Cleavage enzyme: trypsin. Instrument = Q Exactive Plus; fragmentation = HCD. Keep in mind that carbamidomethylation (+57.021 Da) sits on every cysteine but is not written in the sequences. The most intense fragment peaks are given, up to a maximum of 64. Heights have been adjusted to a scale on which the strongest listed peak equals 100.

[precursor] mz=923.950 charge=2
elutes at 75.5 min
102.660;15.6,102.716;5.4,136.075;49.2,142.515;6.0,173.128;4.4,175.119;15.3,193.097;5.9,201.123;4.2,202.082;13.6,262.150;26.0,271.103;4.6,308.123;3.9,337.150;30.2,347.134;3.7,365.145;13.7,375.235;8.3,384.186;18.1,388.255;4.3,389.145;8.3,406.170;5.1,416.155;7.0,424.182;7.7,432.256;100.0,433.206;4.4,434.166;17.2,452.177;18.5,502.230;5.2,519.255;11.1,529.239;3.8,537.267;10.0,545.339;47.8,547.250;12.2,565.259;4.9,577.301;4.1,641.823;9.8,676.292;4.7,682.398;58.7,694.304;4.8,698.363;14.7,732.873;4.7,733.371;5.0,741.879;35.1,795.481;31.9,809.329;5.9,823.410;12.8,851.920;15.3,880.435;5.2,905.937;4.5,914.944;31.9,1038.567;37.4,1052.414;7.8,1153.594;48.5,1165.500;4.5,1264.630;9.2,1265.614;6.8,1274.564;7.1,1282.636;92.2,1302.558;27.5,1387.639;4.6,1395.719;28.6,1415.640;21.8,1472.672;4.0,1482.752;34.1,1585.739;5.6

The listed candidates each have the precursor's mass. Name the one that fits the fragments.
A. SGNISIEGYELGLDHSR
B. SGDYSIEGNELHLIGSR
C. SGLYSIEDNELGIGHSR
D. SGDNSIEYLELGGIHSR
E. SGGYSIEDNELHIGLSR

E
Matched b and y ions per candidate: 5 for A, 15 for B, 5 for C, 5 for D and 31 for E.

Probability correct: 99%
Peak assignments: 432.256 [y4], 1282.636 [y11], 682.398 [y6], 136.075 [imm. Y], 1153.594 [y10], 545.339 [y5], 1038.567 [y9], 741.879 [y13++], 1482.752 [y13], 914.944 [p-H2O++], 795.481 [y7], 337.150 [a4], 1395.719 [y12], 1302.558 [b12], 262.150 [y2], 1415.640 [b13], 452.177 [b5], 434.166 [b5-H2O], 175.119 [y1], 851.920 [y15++], 698.363 [y12++], 365.145 [b4], 202.082 [b3], 823.410 [y14++], 547.250 [b6-H2O], 537.267 [a6], 641.823 [y11++], 1264.630 [y11-H2O], 375.235 [y3], 1052.414 [b10], 424.182 [a5], 1274.564 [a12], 1265.614 [y11-NH3], 809.329 [b8], 1585.739 [b15], 880.435 [y16++], 733.371 [y13-NH3++], 565.259 [b6], 694.304 [b7], 676.292 [b7-H2O], 732.873 [y13-H2O++], 1387.639 [a13], 1165.500 [b11], 173.128 [internal SI-CO], 201.123 [internal SI], 577.301 [y10++], 1472.672 [b14], 308.123 [internal GYS], 347.134 [b4-H2O]